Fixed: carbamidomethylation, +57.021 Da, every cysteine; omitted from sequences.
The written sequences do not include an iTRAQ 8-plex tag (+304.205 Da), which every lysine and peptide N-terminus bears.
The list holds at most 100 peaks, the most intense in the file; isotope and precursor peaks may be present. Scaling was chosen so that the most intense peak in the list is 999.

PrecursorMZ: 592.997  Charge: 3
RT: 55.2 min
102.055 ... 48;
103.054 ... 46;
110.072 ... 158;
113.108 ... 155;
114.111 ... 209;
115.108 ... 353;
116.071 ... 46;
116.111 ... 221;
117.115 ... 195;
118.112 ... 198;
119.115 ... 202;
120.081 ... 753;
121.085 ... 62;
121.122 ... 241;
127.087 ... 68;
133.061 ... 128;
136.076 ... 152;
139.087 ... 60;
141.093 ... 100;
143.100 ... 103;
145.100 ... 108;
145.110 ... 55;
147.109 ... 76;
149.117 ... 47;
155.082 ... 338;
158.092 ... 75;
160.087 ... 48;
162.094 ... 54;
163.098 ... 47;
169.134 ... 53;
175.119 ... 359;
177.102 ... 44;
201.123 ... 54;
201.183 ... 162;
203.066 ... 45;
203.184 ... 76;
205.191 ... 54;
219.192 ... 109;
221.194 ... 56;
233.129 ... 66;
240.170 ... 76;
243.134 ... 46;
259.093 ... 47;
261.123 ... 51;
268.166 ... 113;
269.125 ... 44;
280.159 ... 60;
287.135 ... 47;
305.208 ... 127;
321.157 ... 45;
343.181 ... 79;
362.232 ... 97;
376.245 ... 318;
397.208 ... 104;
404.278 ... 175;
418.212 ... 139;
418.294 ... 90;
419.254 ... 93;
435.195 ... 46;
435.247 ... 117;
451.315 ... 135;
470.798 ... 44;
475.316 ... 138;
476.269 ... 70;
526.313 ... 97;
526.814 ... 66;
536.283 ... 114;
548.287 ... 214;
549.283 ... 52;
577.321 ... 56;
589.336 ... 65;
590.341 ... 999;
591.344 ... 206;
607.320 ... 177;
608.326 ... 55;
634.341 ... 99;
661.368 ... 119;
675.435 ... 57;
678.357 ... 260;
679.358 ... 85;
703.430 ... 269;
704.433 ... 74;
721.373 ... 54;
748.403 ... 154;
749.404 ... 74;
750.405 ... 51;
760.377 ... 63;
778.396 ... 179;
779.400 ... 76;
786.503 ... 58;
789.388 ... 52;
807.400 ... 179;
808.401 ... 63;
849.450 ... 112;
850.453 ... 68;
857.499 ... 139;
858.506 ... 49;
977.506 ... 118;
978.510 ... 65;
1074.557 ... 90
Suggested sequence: AVDIPGLEAATPYR - 0.99
PTMs: only the fixed ones
Formula: C73[13C]7H129N20[15N]O24
Bond coverage: 10 of 13
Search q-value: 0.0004
Organism: Homo sapiens
Residues the ladder does not order: A1-V2, T11-Y13
Fragment ions: y1 (175.119), y4 (536.283), y5 (607.320), y6 (678.357), y7 (807.400), y9 (977.506), y10 (1074.557), b2 (475.316), b3 (590.341), b4 (703.430), b6 (857.499), y1-NH3 (158.092), y2-NH3 (321.157), y3-NH3 (418.212), y7-H2O (789.388), a4 (675.435), internal-IPG (268.166), internal-PGLE (397.208), Imm-E (102.055), Imm-Y (136.076), tag reporter (113.108), tag reporter (114.111), tag reporter (115.108), tag reporter (116.111), tag reporter (117.115), tag reporter (118.112), tag reporter (119.115), tag reporter (121.122), b3 iso1 (591.344), y5 iso1 (608.326), y6 iso1 (679.358), b4 iso1 (704.433), y7 iso1 (808.401), b6 iso1 (858.506), y9 iso1 (978.510)

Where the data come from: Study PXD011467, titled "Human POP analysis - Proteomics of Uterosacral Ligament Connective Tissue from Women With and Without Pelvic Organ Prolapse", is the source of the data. Material from Homo sapiens was analysed. Experimental condition: material: uterosacral ligament connective tissue. Enzyme: trypsin. The data come from Q Exactive.